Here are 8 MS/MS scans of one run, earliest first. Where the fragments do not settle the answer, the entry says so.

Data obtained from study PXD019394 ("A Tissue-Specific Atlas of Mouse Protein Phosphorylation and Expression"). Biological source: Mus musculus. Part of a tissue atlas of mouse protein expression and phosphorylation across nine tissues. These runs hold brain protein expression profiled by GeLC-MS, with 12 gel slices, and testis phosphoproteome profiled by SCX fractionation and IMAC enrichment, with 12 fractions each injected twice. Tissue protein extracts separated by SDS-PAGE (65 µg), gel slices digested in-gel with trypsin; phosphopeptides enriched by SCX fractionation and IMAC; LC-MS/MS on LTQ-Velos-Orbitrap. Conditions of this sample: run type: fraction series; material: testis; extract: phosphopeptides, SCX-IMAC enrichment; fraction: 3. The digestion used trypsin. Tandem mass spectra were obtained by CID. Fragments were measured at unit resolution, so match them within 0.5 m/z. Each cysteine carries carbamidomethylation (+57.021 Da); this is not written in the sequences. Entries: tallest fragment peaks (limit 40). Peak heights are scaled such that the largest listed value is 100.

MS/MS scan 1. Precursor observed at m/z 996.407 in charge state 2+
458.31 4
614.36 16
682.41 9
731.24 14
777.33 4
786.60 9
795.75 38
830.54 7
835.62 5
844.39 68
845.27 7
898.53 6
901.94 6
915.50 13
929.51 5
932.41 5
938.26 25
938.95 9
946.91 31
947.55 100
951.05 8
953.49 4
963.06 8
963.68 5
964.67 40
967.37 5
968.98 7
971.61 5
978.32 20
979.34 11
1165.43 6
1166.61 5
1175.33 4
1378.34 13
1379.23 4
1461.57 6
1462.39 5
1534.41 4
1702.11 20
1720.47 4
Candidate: (+42.01)-M(+15.99)DPEPTEHS(+79.97)TDGVSVPR (70%); or (+42.01)-M(+15.99)DPEPT(+79.97)EHSTDGVSVPR (25%); or (+42.01)-M(+15.99)DPEPTEHST(+79.97)DGVSVPR (5%)
Peak identities for the leading candidate: parent-H3PO4++ = 947.55 | y15++ = 844.39 | y14++ or y15-H3PO4++ = 795.75 | b8-NH3+ = 978.32 | y6+ = 614.36 | y13++ = 731.24 | b11+ = 1378.34 | b8-NH3+ isotope = 979.34 | y13-H3PO4++ = 682.41 | y8+ = 830.54 | y16++ = 901.94 | y13+ = 1461.57 | y13+ isotope = 1462.39 | a8+ = 967.37 | b13+ = 1534.41 | b15+ = 1720.47 | y4+ = 458.31 | b11+ isotope = 1379.23

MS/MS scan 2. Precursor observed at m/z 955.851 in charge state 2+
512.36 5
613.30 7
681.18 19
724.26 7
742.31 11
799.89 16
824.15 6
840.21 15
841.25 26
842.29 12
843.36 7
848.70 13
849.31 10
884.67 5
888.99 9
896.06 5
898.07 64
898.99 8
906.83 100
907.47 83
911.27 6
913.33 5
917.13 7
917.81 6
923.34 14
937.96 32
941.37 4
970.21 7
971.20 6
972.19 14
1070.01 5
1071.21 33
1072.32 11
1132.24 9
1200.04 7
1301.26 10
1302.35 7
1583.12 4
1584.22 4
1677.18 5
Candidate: TLLS(+79.97)DTETECGCDDSK (90%); or TLLSDT(+79.97)ETECGCDDSK (5%)
Mods: phosphorylation on S4
Elemental formula: C70H116N19O37PS2
Share of listed intensity explained: 55%
Stretches of unproven order: T1-L2, L3-D5, T6-E7, G11-K16
Peak identities for the leading candidate: parent-H3PO4++ = 906.83 | y9+ = 1071.21 | y7+ = 841.25 | y6+ = 681.18 | y14-H3PO4++ = 799.89 | b7+ = 840.21 | b8-H2O+ = 923.34 | b9-H3PO4+ = 972.19 | y14++ = 848.70 | y7+ isotope = 842.29 | y9+ isotope = 1072.32 | b7-H3PO4+ = 742.31 | y11+ = 1301.26 | b10-H3PO4+ = 1132.24 | y8+ = 970.21 | y11+ isotope = 1302.35 | b6-H3PO4+ = 613.30 | y7-NH3+ = 824.15 | a8+ = 913.33 | b5-H3PO4+ = 512.36 | b8+ = 941.37

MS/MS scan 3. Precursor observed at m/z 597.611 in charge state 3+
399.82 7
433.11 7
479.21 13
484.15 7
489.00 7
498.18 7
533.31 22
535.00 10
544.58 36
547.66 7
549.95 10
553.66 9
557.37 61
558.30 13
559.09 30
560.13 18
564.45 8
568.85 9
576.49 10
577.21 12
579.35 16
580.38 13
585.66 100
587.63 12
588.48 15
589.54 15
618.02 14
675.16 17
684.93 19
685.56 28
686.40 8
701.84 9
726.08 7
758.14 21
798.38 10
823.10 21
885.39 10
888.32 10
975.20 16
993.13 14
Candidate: FSSS(+79.97)SVSGSSLQPALEK (35%); or FS(+79.97)SSSVSGSSLQPALEK (25%); or FSS(+79.97)SSVSGSSLQPALEK (20%); or FSSSS(+79.97)VSGSSLQPALEK (10%)
Peak identities for the leading candidate: y5+ = 557.37 | b11-H2O++ = 544.58 | y11++ or b5-NH3+ = 559.09 | b15++ = 758.14 | b6+ = 675.16 | b12++ = 618.02 | b10+ = 993.13 | y5+ isotope = 558.30 | b6-H3PO4+ = 577.21 | y8+ = 885.39 | y7+ = 798.38 | b14++ = 701.84 | b12-H3PO4++ = 568.85 | b11++ = 553.66 | b4+ = 489.00 | y7++ = 399.82

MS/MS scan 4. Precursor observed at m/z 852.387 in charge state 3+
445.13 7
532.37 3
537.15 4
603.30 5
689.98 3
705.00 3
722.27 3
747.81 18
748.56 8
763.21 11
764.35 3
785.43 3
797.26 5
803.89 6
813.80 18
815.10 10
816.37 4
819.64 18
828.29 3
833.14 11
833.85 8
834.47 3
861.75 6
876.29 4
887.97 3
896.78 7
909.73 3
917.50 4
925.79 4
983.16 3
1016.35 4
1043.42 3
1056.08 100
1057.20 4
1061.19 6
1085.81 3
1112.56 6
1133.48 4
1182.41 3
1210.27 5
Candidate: VMTIPYQPMPASS(+79.97)PVICAGGQDR (75%); or VMTIPYQPMPAS(+79.97)SPVICAGGQDR (25%)
Peak identities for the leading candidate: y19++ = 1056.08 | y14++ = 747.81 | parent-H3PO4+++ = 819.64 | y15++ = 813.80 | y7+ = 763.21 | b7+ = 833.14 | b16++ = 896.78 | b4+ = 445.13 | y16++ = 861.75 | y20++ = 1112.56 | y6+ = 603.30 | b7-NH3+ = 816.37 | y8+ = 876.29 | y17++ = 925.79 | b21++ = 1133.48 | b9-H2O+ = 1043.42

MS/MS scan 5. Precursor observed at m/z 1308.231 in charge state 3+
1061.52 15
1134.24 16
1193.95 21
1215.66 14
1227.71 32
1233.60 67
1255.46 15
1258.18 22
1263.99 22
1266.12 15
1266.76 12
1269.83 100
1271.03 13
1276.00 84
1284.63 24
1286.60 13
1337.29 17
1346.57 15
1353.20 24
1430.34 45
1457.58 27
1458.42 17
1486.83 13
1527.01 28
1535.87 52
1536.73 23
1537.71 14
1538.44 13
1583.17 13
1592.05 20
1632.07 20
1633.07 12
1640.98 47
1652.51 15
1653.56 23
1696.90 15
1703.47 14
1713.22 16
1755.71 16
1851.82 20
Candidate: NEGITQPLPDS(+79.97)PKPMGTDQAIDALSSDFTCSS(+79.97)PTGK (50%); or NEGITQPLPDS(+79.97)PKPMGTDQAIDALSSDFTCS(+79.97)SPTGK (10%); or NEGITQPLPDS(+79.97)PKPMGTDQAIDALSS(+79.97)DFTCSSPTGK (5%); or NEGITQPLPDS(+79.97)PKPMGTDQAIDALSSDFTCSSPT(+79.97)GK (5%)
Peak identities for the leading candidate: parent-H3PO4+++ = 1276.00 | y23++ = 1233.60 | y28++ = 1535.87 | y30++ = 1640.98 | b27++ = 1430.34 | b13+ = 1457.58 | y12+ = 1353.20 | y29++ = 1592.05 | b13+ isotope = 1458.42 | b11-H3PO4+ = 1134.24 | y11+ = 1266.12 | y15+ = 1652.51 | y27++ = 1486.83

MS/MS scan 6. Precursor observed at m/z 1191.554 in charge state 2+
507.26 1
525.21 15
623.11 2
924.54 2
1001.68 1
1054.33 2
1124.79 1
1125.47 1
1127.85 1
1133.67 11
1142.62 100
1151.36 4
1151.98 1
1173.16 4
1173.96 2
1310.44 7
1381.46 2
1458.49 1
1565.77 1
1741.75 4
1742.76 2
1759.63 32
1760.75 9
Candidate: (+42.01)-AGRES(+79.97)PPPSAPSMAPISFGFTR (90%)
Mods: acetylation on the N-terminus and phosphorylation on S5
Elemental formula: C102H157N28O34PS
Share of listed intensity explained: 86%
Stretches of unproven order: A1-S5, P6-S9, P11-A14, P15-R22
Peak identities: parent-H3PO4++ = 1142.62 | y17+ = 1759.63 | b5-H3PO4+ = 525.21 | y17+ isotope = 1760.75 | y12+ = 1310.44 | b11-H2O+ = 1151.36 | y17-H2O+ = 1741.75 | y13+ = 1381.46 | b10-H2O+ = 1054.33 | b5+ = 623.11 | b14+ = 1458.49

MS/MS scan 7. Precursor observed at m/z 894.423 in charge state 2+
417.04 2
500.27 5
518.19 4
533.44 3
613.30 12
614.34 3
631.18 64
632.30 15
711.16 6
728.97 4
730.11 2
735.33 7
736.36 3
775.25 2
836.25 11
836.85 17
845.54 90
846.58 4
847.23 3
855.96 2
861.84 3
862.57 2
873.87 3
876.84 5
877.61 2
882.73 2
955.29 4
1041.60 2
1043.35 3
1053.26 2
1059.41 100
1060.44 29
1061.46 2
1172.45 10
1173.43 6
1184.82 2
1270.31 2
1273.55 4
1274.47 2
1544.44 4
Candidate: AS(+79.97)FETLPNISDLCLK (90%)
Mods: phosphorylation on S2
Elemental formula: C75H123N18O28PS
Share of listed intensity explained: 79%
Stretches of unproven order: A1-E4, P7-I9, S10-D11, L12-K15
Peak identities: y9+ = 1059.41 | parent-H3PO4++ = 845.54 | b6-H3PO4+ = 631.18 | y9+ isotope = 1060.44 | b6-H3PO4+ isotope = 632.30 | y10+ = 1172.45 | y6+ = 735.33 | y10+ isotope = 1173.43 | b6-H2O+ = 711.16 | b9-H3PO4+ = 955.29 | y11+ = 1273.55 | b5-H3PO4+ = 518.19 | y6+ isotope = 736.36 | y4+ = 533.44 | y9-H2O+ = 1041.60 | b9+ = 1053.26 | b12-H3PO4+ = 1270.31 | b4-H3PO4+ = 417.04 | y11+ isotope = 1274.47

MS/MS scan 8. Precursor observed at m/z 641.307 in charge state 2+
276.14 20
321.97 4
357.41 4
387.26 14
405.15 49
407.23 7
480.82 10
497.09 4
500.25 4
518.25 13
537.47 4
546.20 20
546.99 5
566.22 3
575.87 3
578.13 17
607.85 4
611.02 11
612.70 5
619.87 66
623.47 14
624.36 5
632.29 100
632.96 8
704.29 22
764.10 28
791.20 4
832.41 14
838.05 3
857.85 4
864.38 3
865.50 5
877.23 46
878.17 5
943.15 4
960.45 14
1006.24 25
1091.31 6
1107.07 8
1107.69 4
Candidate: M(+15.99)KELDMEIEK (99%)
Mods: oxidation on M1
Elemental formula: C53H92N12O20S2
Share of listed intensity explained: 50%
Stretches of unproven order: M1-E3, L4-D5, M6-K10
Peak identities: parent-H2O++ = 632.29 | b3+ = 405.15 | y7+ = 877.23 | y6+ or b6+ = 764.10 | y8+ or b8+ = 1006.24 | y2+ or b2+ = 276.14 | y4+ or b4+ = 518.25 | b5+ = 632.96 | y7+ isotope = 878.17